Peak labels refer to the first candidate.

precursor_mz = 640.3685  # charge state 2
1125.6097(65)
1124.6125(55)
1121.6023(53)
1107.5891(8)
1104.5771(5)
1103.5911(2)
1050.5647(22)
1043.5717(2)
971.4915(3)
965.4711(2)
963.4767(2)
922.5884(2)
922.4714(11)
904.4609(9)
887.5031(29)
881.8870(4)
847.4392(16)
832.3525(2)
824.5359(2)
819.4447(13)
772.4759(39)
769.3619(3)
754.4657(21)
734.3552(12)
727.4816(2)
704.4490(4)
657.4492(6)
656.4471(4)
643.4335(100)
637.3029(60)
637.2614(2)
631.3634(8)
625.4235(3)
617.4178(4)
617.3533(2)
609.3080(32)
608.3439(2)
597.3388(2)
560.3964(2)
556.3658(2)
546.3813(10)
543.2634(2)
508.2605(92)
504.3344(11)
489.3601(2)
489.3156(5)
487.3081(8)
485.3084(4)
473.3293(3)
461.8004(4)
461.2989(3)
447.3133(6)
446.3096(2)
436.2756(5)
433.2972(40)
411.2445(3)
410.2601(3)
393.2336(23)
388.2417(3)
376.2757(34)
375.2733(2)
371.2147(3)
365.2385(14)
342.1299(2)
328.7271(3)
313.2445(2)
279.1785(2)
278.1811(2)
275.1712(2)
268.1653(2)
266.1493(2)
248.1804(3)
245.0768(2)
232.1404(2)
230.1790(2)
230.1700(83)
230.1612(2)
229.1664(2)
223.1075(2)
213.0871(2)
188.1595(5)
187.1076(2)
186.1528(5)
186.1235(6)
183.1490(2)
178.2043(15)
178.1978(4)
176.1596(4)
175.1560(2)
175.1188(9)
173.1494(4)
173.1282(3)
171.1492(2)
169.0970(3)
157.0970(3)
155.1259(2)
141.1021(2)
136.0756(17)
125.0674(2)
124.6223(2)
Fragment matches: y1 at 376.28 | y2 at 433.30 | y3 at 546.38 | y4 at 643.43 | y5 at 772.48 | y6 at 887.50 | b1 at 393.23 | b2 at 508.26 | b3 at 637.30 | b4 at 734.36 | b5 at 847.44 | b6 at 904.46 | y4-H2O at 625.42 | y5-H2O at 754.47 | a1 at 365.24 | a3 at 609.31 | a5 at 819.44 | p-H2O^2 at 631.36 | int DE at 245.08 | int PLG at 268.17 | int DEP at 342.13 | imm Y at 136.08 | whole tag at 230.17
Candidate: [TMT6plex]-YDEPLGK[TMT6plex]
Match probability: 99%
Mods: a TMT 6/10/11-plex tag on the N-terminus and a TMT 6/10/11-plex tag on K7; Error: -0.1 ppm; Species: Mus musculus; Precursor neutral mass: 1278.722 Da; Order not shown by the fragments: none

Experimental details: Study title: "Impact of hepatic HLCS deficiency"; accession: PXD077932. The sample material stems from Mus musculus. Digest: trypsin. The fragmentation method was HCD, and the measurements were made on Orbitrap Fusion Lumos.